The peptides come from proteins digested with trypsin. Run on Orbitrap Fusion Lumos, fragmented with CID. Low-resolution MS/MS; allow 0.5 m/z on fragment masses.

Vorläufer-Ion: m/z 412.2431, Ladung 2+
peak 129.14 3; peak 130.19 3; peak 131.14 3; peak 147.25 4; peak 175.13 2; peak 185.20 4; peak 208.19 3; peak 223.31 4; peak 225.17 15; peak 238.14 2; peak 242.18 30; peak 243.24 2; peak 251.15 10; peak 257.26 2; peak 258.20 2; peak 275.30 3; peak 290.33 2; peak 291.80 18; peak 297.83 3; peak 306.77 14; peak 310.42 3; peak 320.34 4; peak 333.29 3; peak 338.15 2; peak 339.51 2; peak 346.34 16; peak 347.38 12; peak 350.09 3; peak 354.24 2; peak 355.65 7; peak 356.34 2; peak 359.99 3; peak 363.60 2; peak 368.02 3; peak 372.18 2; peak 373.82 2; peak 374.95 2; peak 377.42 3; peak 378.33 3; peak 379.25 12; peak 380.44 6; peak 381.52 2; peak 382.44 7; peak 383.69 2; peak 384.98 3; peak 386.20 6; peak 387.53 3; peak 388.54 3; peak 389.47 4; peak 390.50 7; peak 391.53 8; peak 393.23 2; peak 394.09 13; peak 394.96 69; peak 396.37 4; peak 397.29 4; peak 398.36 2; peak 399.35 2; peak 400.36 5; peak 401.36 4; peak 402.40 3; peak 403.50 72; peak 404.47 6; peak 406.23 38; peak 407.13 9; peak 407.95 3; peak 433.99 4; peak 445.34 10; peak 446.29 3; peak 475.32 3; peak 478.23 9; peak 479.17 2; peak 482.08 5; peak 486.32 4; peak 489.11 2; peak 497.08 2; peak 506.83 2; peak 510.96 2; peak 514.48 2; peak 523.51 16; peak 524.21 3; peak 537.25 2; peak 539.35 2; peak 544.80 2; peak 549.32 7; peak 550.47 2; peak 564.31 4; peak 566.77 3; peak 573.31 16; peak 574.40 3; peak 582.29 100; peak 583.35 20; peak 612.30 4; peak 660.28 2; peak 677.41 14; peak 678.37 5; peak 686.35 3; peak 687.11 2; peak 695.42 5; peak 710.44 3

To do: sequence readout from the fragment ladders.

The 2+ precursor ion, m/z 412.2431, has neutral mass 822.472 Da.

y series, C-terminal residue first, counted from water plus a proton (19.018):
y(n) 346.34: +327.32 = an unresolved gap
y(n) 445.34: +99.00 = V
y(n) 582.29: +136.95 = H
y(n) 710.44: +128.15 = K/Q
Remainder from the last y ion to MH+: 113.04 = L/I

b series read N-terminus first; origin at a proton (1.007):
b2 242.18: +241.17 = tentatively K/Q + L/I, order unknown
b3 379.25: +137.07 = H
b4 478.23: +98.98 = V
b5 549.32: +71.09 = A
b6 677.41: +128.09 = K/Q
MH+ - H2O - last b ion: 128.06 = K/Q

Result: LQHVAQK, 822.471 Da (calculated). The mass differences alone cannot distinguish L from I or K from Q.

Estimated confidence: confident, 99%
Annotation:
  129.14 y(1)-H2O
  225.17 b(2)-NH3
  242.18 b(2)
  291.80 y(5)++
  346.34 y(3)
  379.25 b(3)
  403.50 p-H2O++
  445.34 y(4)
  446.29 y(4) isotope
  478.23 b(4)
  479.17 b(4) isotope
  549.32 b(5)
  550.47 b(5) isotope
  582.29 y(5)
  583.35 y(5) isotope
  677.41 b(6)
  678.37 b(6) isotope
  710.44 y(6)